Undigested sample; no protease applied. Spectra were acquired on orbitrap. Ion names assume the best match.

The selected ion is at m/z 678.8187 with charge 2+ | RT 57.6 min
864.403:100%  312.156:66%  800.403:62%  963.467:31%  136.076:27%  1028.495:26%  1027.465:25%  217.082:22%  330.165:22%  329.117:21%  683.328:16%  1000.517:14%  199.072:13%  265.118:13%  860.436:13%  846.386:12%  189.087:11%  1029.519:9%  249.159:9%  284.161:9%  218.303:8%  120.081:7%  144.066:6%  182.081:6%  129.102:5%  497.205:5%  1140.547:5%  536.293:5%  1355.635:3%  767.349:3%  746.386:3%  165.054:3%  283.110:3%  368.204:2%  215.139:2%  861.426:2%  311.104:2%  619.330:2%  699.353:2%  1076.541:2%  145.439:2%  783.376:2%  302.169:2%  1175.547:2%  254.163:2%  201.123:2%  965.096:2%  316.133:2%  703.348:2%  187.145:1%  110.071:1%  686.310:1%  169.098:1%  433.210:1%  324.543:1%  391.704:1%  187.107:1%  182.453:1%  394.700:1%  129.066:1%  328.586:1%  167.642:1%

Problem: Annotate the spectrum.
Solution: y1 (182.08), y2 (329.12), y4 (497.21), y6 (767.35), y7 (864.40), y8 (1027.47), y9 (1140.55), b2 (217.08), b3 (330.17), b6 (746.39), b10 (1175.55), y2-CH4SO (265.12), y2-H2O (311.10), y4-CH4SO (433.21), y6-CH4SO (703.35), y7-CH4SO (800.40), y8-CH4SO (963.47), b2-H2O (199.07), b3-H2O (312.16), a2 (189.09), a3 (302.17), internal PA (169.10), internal TI-CO (187.15), internal TI (215.14), internal PR (254.16), internal PAM[Oxidation] (316.13), internal PRN (368.20), internal PRNPA (536.29), internal PRNPAM[Oxidation] (683.33), immonium Y (136.08)

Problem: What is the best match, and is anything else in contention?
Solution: DTIYPRNPAM[Oxidation]Y 99%

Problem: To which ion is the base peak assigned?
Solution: m/z 864.403 is y7: the last 7 residues (PRNPAMY), charge 1+.

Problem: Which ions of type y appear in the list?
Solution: y1, y2, y4, y6, y7, y8 and y9.